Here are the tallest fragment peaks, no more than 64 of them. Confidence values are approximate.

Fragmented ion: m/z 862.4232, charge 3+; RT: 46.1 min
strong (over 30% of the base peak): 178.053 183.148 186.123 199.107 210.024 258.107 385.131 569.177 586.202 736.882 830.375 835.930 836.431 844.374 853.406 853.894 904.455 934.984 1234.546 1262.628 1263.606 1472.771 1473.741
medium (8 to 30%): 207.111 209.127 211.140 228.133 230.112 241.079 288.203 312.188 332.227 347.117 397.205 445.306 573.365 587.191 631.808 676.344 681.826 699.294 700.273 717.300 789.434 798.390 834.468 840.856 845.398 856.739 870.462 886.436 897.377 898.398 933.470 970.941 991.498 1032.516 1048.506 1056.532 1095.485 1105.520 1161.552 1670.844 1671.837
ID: QESGSDLPTPTPITEQDTDQIGKK (confidence 0.99)
PTMs: none
Matched intensity: 59%
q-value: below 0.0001
From protein: Similar to RIKEN cDNA 2310042D19 (Perm1, A6IUW7)
Protein positions: 255-278
Species: Rattus norvegicus
Assigned peaks: 186.123 internal GK, 199.107 internal PT, 230.112 a2, 241.079 b2-NH3, 258.107 b2, 312.188 internal LPT, 332.227 y3, 347.117 internal SGSD, 385.131 b4-NH3, 397.205 internal PTPT, 445.306 y4, 573.365 y5, 586.202 b6-H2O, 587.191 b6-NH3, 631.808 y11 2+, 699.294 b7-H2O, 700.273 b7-NH3, 717.300 b7, 736.882 y13 2+, 789.434 y7, 835.930 y15 2+, 836.431 y15 2+ 13C, 856.739 precursor-NH3 3+, 886.436 y16 2+, 897.377 b9-H2O, 904.455 y8, 934.984 y17 2+, 991.498 y18 2+, 1032.516 y9, 1095.485 b11-H2O, 1161.552 y10, 1262.628 y11, 1472.771 y13, 1670.844 y15, 1671.837 y15 13C

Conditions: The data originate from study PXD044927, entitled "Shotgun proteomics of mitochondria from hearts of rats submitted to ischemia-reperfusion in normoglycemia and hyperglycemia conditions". The sample material stems from Rattus norvegicus. Experimental condition: material: cardiac mitochondria; treatment: ex vivo ischemia-reperfusion; medium: hyperglycemic Krebs-Henseleit buffer. Peptides were generated by digestion with trypsin. Instrument | Q Exactive HF.